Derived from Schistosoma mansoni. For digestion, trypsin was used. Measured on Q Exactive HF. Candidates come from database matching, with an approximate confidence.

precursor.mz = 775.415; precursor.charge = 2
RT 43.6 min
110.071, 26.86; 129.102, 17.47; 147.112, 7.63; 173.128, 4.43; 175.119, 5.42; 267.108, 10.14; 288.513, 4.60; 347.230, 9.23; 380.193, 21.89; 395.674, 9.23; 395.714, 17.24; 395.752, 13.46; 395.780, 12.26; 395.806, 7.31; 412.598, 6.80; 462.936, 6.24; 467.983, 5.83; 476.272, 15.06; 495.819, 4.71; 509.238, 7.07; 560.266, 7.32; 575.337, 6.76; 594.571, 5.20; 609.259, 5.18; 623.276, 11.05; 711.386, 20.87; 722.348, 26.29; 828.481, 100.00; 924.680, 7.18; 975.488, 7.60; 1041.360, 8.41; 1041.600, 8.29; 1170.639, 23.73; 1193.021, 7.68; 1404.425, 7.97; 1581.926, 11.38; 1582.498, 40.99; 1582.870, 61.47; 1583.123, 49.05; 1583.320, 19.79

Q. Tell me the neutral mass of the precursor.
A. With 1.00728 as the proton mass, (m/z − 1.00728) × 2 = 1548.815 Da.

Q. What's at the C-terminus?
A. Lysine, i.e. K.

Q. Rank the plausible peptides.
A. LEHENVPGVVESLK
ID confidence: 99%

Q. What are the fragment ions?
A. 110.071 -> imm. H; 129.102 -> y1-H2O+; 147.112 -> y1+; 267.108 -> int(EH); 347.230 -> y3+; 380.193 -> b3+; 476.272 -> y4+; 509.238 -> b4+; 575.337 -> y5+; 623.276 -> b5+; 722.348 -> b6+; 828.481 -> y8+; 975.488 -> b9+; 1041.600 -> y10+; 1170.639 -> y11+

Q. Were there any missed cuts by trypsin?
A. None were missed.